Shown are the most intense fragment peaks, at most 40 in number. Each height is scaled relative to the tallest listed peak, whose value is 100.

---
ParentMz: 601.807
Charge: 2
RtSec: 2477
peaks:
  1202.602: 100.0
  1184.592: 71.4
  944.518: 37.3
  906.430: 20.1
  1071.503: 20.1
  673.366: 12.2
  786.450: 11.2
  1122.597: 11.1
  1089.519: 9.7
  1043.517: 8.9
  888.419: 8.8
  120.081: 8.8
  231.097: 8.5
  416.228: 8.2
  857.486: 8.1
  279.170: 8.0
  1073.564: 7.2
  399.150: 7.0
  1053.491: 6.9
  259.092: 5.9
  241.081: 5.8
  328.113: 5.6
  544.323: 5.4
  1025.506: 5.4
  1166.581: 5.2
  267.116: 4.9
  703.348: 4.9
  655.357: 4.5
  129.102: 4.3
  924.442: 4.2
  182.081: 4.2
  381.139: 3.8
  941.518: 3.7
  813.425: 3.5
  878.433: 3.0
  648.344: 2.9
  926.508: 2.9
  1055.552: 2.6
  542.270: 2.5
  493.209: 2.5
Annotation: y2 +FL 279.170; y3 +H 416.228; y4 +K 544.323; y5 +E 673.366; y6 +I 786.450; y7 +A 857.486; y8 +S 944.518; y9 +E 1073.564; b2 +EE 259.092; b8 924.442; b9 +F 1071.503; y5-H2O 655.357; y8-H2O 926.508; y9-H2O 1055.552; b2-H2O 241.081; b3-H2O 328.113; b4-H2O 399.150; b8-H2O 906.430; b9-H2O 1053.491; a2 231.097; a9 1043.517; p 1202.602; int EKHF 542.270; F immonium 120.081
Best match: EESAIEKHFL - 99%
Monoisotopic mass: 1201.5979 Da
Matched intensity: 68%
Backbone bonds with an ion: 9 of 9
Neutral mass: 1201.599 Da
Order not fixed by the main ion series: none

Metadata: The biological material was derived from Homo sapiens. The sample: strain: C8166; material: T cell line cells; treatment: uninfected; extract: HLA class I-bound peptides (W6/32 immunoprecipitation). The peptides were measured without protease digestion. Measurements were performed with Orbitrap Fusion Lumos as the instrument.